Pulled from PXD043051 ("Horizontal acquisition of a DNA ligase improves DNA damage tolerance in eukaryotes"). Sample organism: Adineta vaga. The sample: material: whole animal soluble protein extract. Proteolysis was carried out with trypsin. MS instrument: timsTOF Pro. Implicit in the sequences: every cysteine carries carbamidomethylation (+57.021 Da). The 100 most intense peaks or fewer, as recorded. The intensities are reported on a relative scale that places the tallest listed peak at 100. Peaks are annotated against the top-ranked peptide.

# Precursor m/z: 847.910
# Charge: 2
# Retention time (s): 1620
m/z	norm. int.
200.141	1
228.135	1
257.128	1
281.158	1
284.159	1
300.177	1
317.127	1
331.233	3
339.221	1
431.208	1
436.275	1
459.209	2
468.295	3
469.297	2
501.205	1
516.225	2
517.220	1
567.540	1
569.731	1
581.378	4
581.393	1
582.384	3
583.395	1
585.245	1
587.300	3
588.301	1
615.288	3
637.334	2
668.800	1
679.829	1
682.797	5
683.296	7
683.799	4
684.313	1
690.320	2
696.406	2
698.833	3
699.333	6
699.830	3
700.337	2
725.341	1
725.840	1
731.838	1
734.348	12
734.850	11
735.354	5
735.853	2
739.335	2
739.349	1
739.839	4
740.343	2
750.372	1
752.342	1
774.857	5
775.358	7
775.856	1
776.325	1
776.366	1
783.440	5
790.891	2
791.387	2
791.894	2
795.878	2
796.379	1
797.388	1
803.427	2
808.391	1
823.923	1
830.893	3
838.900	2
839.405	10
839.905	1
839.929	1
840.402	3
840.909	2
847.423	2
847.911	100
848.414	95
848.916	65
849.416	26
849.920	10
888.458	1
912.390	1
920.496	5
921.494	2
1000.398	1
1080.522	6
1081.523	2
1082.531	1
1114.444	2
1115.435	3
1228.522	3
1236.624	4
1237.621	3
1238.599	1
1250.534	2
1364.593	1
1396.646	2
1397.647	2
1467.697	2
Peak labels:
331.233  y3
468.295  y4
581.378  y5
696.406  y6
783.440  y7
920.496  y8
1080.522  y9
1236.624  y11
1396.646  y12
698.833  y12²⁺
1467.697  y13
734.348  y13²⁺
790.891  y14²⁺
228.135  b2
459.209  b4
516.225  b5
615.288  b6
912.390  b8
1114.444  b10
1364.593  b12
682.797  b12²⁺
739.335  b13²⁺
774.857  b14²⁺
690.320  y12-NH3²⁺
725.341  y13-H2O²⁺
725.840  y13-NH3²⁺
281.158  b3-H2O
200.141  a2
431.208  a4
587.300  a6
838.900  precursor-H2O²⁺
839.405  precursor-NH3²⁺
847.911  precursor²⁺
317.127  int(CGV)
588.301  a6 isotope
683.296  b12²⁺ isotope
683.799  b12²⁺ 2nd isotope
734.850  y13²⁺ isotope
735.354  y13²⁺ 2nd isotope
735.853  y13²⁺ 3rd isotope
739.839  b13²⁺ isotope
740.343  b13²⁺ 2nd isotope
775.358  b14²⁺ isotope
775.856  b14²⁺ 2nd isotope
791.387  y14²⁺ isotope
791.894  y14²⁺ 2nd isotope
839.905  precursor-NH3²⁺ isotope
848.414  precursor²⁺ isotope
848.916  precursor²⁺ 2nd isotope
849.416  precursor²⁺ 3rd isotope
921.494  y8 isotope
1081.523  y9 isotope
1082.531  y9 2nd isotope
1237.621  y11 isotope
1397.647  y12 isotope
Call: NIACGVCHSDLHLAK [firm, 99%]
Elemental formula: C70H115N23O22S2
Theoretical neutral mass: 1693.8028 Da
Explained intensity: 84%
Backbone bonds with an ion: 14 of 14
Stretches of unproven order: none